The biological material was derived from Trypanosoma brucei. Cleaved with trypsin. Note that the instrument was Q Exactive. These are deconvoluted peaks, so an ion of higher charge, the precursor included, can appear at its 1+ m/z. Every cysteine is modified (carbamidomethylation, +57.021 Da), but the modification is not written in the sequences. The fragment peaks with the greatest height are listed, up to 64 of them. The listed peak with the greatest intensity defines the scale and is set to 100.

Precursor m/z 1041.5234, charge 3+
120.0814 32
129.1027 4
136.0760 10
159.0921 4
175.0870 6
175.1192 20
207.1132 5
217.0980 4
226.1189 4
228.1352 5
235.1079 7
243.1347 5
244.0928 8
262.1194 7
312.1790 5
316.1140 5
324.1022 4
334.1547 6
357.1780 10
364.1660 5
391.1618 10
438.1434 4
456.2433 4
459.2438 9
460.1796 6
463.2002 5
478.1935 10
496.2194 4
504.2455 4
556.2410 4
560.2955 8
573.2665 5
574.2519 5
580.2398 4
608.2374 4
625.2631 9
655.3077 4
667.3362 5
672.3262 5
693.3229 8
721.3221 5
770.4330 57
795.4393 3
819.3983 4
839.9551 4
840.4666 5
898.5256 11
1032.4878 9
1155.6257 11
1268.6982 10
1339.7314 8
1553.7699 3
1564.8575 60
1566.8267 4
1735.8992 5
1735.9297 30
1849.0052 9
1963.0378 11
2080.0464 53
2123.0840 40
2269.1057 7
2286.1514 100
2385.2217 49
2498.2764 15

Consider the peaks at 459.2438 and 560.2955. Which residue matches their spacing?
A residue mass of 101.0477, that of threonine (T), matches the observed gap of 101.0517.

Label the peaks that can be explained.
175.12 y1 +R, 312.18 y2 +H, 459.24 y3 +F, 560.30 y4 +T, 770.43 y6 +PL, 898.53 y7 +K, 1155.63 y9 +EQ, 1268.70 y10 +L, 1339.73 y11 +A, 1564.86 y13 +PQ, 839.96 y14^2+ +N, 1735.93 y15 +G, 1849.01 y16 +I, 1963.04 y17 +N, 2123.08 y18 +C, 2286.15 y19 +Y, 2385.22 y20 +V, 2498.28 y21 +L, 235.11 b2 +FS, 496.22 b4 +FN, 625.26 b5 +E, 2269.11 y19-17, 217.10 b2-18, 364.17 b3-18, 608.24 b5-17, 721.32 b6-17, 819.40 b7-18, 207.11 a2, 226.12 int(PQ), 228.14 int(NI), 243.13 int(EL), 244.09 int(NE), 262.12 int(FN), 324.10 int(YC), 357.18 int(NEL), 391.16 int(FNE), 438.14 int(YCN), 456.24 int(NELV), 478.19 int(SFNE), 504.25 int(FNEL), 120.08 immonium F, 136.08 immonium Y

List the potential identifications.
FSFNELVYCNIGNPQALEQKPLTFHR
Est. probability: 99%

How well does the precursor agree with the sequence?
A theoretical m/z of 1041.5221 puts the error at +1.3 ppm.

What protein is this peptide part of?
Alanine aminotransferase, putative (TB927.1.3950, Q4GYI2), residues 121 to 146.

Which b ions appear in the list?
b2, b4 and b5.

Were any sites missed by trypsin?
None present.